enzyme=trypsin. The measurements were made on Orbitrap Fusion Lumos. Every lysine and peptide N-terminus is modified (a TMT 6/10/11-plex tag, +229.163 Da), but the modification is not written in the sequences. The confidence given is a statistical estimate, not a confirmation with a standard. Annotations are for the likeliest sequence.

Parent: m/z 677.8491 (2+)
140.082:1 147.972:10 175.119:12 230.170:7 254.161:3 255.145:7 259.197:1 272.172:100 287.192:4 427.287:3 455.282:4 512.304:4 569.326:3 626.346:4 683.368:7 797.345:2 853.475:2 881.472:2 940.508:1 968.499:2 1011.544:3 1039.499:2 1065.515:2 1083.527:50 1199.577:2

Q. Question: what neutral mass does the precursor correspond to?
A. Taking the proton mass 1.00728 off the m/z and then multiplying by 2 gives 1353.684 Da.

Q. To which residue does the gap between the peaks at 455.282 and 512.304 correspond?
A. The distance between the peaks is 57.022, which fits the residue mass of glycine (G), 57.021.

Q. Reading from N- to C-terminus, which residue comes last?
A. R (arginine).

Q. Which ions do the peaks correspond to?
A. y1 +R (175.119), y2 +P (272.172), b1 +G (287.192), b3 +PA (455.282), b4 +G (512.304), b5 +G (569.326), b6 +G (626.346), b7 +G (683.368), b9 +PT (881.472), b10 +S (968.499), b11 +D (1083.527), y2-18 (254.161), y2-17 (255.145), b11-18 (1065.515), a1 (259.197), a3 (427.287), a9 (853.475), a10 (940.508), intact tag (230.170)

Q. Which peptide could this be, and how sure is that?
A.
* GPAGGGGPTSDPR, probability 99%

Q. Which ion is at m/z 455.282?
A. The ion observed at m/z 455.282 is b3. It represents the first 3 residues (GPA), charge 1+.